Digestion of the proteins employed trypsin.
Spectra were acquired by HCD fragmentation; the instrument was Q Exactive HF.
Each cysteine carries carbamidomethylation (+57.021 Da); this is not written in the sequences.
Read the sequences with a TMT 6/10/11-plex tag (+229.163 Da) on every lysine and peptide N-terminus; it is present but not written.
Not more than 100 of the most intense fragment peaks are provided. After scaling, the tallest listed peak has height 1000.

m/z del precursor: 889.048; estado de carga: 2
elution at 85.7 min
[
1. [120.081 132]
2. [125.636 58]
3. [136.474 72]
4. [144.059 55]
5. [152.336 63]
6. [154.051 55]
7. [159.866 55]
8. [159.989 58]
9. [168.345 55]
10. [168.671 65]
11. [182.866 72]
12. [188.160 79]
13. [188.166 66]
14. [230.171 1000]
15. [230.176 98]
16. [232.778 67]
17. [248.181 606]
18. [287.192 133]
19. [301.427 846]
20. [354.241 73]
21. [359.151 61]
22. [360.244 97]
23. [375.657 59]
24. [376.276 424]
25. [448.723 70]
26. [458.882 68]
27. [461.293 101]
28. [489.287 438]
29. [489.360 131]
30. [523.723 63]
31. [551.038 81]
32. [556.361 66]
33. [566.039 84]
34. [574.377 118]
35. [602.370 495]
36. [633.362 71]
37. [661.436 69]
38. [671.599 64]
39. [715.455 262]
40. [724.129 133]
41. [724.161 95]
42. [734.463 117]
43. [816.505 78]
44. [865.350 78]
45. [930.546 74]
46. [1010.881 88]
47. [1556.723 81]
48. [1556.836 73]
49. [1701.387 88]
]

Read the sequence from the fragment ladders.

At charge 2+, a precursor m/z of 889.048 gives a neutral mass of 1776.081 Da.

y ions in order from the C-terminus, measured from water plus a proton (19.018):
y1 376.276: +357.258 = K(+229.16)
y2 489.360: +113.084 = L/I
y? 734.463: +245.103 = a gap (could be M + N, in either order)
Going from the last y ion to the whole peptide (MH+): 1042.63 = residues not identified by this step

b series from the N-terminal end, starting value H+ (1.007):
b1 287.192: +286.185 = G with the terminal +229.16
b3 489.287: +202.095 = a gap (could be A + M, or T + T, in either order)
b4 602.370: +113.083 = L/I
b5 715.455: +113.085 = L/I
b6 816.505: +101.050 = T
b7 930.546: +114.041 = N

Given the precursor mass, the b ion at 930.546 and the y ion at 734.463 break bonds that are 113.09 apart: L/I

Combined: G<gap 202.095>LLTNL<gap 245.103>LK. These steps give only the mass of each gap. Read L as L or I.

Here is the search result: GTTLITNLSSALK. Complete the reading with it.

202.095: TT, 202.095 by calculation
245.103: SSA, 245.101 by calculation
The peptide's calculated mass is 1776.076 Da.

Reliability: confident
Peak identities: cleaved tag at 230.171, b(1) at 287.192, a(2) at 360.244, y(1) at 376.276, a(3) at 461.293, b(3) at 489.287, y(2) at 489.360, a(4) at 574.377, b(4) at 602.370, b(5) at 715.455, y(5) at 734.463, b(6) at 816.505, b(7) at 930.546